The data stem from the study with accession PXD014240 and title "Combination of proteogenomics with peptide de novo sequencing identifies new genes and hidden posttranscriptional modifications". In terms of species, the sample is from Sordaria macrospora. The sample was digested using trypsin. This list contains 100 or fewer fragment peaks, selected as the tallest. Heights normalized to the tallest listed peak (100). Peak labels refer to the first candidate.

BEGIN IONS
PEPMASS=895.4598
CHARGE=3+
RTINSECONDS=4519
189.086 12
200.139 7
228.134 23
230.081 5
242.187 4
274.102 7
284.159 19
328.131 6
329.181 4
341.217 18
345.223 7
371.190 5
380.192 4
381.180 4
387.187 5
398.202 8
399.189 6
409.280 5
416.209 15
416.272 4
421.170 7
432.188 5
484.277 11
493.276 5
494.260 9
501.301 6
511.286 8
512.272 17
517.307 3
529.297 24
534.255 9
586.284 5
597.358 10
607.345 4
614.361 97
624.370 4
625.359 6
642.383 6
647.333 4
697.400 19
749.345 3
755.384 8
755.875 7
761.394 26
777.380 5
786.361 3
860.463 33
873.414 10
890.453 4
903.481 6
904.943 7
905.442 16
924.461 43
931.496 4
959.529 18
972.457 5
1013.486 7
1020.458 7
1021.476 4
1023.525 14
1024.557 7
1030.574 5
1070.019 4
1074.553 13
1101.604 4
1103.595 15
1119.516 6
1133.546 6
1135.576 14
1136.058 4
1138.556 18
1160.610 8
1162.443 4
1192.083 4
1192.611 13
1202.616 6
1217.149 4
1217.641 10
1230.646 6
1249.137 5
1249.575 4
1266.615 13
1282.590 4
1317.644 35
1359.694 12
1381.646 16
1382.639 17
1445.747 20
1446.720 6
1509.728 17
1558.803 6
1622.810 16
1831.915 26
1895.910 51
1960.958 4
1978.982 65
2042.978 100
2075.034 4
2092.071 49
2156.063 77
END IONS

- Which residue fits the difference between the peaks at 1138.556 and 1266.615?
  Here the gap is 128.059, a match for glutamine (Q) with its residue mass of 128.059.

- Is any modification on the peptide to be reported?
  Yes, specifically oxidation on M18.

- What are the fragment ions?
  [(189.09, "b2"), (200.14, "internal LN-CO"), (228.13, "internal LN"), (242.19, "internal IK"), (274.10, "internal SGE"), (284.16, "b3-H2O"), (329.18, "internal TLN"), (341.22, "internal LNL"), (345.22, "y3"), (387.19, "internal SGEI"), (398.20, "b4-H2O"), (399.19, "b4-NH3"), (416.21, "b4"), (421.17, "internal FSGE"), (501.30, "a5"), (511.29, "b5-H2O"), (512.27, "y9^2+"), (517.31, "y5"), (529.30, "b5"), (614.36, "y6"), (624.37, "b6-H2O"), (625.36, "b6-NH3"), (642.38, "b6"), (697.40, "y7-CH4SO"), (761.39, "y7"), (860.46, "y8-CH4SO"), (904.94, "y16^2+"), (924.46, "y8"), (959.53, "y9-CH4SO"), (1013.49, "y18-NH3^2+"), (1023.53, "y9"), (1070.02, "y19-NH3^2+"), (1074.55, "y10-CH4SO"), (1138.56, "y10"), (1192.08, "y21^2+"), (1202.62, "y11-CH4SO"), (1249.58, "y11-NH3"), (1266.62, "y11"), (1317.64, "y12-CH4SO"), (1381.65, "y12"), (1382.64, "y12 isotope"), (1509.73, "y13"), (1622.81, "y14"), (1831.92, "y17-CH4SO"), (1895.91, "y17"), (1978.98, "y18-CH4SO"), (2042.98, "y18"), (2092.07, "y19-CH4SO"), (2156.06, "y19")]

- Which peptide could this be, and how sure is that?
    STLNLLFSGEIKDQDVYM[+15.9949]PTAGLR (99%)

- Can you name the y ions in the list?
  y3, y5, y6, y7, y8, y9, y10, y11, y12, y13, y14, y16, y17, y18, y19 and y21.

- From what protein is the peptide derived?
  Aminopeptidase (SMACR_00380, A0A8S8ZP02), residues 850 to 873.

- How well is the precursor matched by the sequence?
  The calculated m/z is 895.4582, so the error is +1.8 ppm.